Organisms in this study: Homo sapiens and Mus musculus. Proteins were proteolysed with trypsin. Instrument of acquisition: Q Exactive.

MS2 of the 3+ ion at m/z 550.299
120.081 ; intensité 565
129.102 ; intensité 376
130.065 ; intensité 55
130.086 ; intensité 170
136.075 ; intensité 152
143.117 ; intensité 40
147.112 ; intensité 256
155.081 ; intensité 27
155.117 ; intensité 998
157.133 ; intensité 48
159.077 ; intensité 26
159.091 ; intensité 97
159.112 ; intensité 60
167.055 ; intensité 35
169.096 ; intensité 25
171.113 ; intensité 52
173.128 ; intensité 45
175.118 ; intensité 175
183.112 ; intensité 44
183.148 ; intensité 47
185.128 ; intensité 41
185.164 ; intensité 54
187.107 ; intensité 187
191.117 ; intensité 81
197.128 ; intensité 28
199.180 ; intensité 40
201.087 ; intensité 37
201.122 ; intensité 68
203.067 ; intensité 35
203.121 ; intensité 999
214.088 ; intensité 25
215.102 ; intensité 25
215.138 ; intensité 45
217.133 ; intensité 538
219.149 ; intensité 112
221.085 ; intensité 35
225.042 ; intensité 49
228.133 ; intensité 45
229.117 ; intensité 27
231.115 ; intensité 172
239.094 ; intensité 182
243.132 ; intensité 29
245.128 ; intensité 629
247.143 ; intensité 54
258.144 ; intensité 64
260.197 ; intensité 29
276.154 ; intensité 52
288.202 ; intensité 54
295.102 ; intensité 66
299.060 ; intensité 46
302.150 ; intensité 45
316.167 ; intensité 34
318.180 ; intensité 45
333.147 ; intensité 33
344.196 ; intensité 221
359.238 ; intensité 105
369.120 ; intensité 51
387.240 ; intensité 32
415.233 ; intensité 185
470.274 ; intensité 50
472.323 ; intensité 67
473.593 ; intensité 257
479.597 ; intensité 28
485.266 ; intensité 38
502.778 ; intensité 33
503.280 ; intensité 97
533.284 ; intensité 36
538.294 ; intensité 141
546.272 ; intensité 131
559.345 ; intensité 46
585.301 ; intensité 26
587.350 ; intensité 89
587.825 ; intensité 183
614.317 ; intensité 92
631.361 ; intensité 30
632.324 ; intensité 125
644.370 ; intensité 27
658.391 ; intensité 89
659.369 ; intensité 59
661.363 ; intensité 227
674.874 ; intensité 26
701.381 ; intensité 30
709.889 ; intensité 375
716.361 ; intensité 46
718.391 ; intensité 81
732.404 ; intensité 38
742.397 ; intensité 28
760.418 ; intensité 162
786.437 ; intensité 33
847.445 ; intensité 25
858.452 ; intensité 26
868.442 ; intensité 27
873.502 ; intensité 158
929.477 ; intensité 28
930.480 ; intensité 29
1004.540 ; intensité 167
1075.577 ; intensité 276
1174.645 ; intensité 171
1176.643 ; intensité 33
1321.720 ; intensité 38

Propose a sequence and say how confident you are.
VMPFVAMIKENLEK (0.99)

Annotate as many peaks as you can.
m/z 120.08: imm F
m/z 129.10: y1-H2O
m/z 130.09: y1-NH3
m/z 147.11: y1
m/z 203.12: a2
m/z 231.12: b2
m/z 258.14: y2-H2O
m/z 276.15: y2
m/z 302.15: internal-VAM
m/z 316.17: internal-AMI
m/z 318.18: internal-FVA
m/z 344.20: internal-PFV
m/z 415.23: internal-PFVA
m/z 473.59: y12 3+
m/z 485.27: y4-H2O
m/z 502.78: y8 2+
m/z 503.28: y4
m/z 538.29: y9 2+
m/z 546.27: internal-PFVAM
m/z 587.83: y10 2+
m/z 614.32: y5-H2O
m/z 632.32: y5
m/z 661.36: y11 2+
m/z 701.38: y12-NH3 2+
m/z 709.89: y12 2+
m/z 760.42: y6
m/z 873.50: y7
m/z 1004.54: y8
m/z 1075.58: y9
m/z 1174.65: y10
m/z 1321.72: y11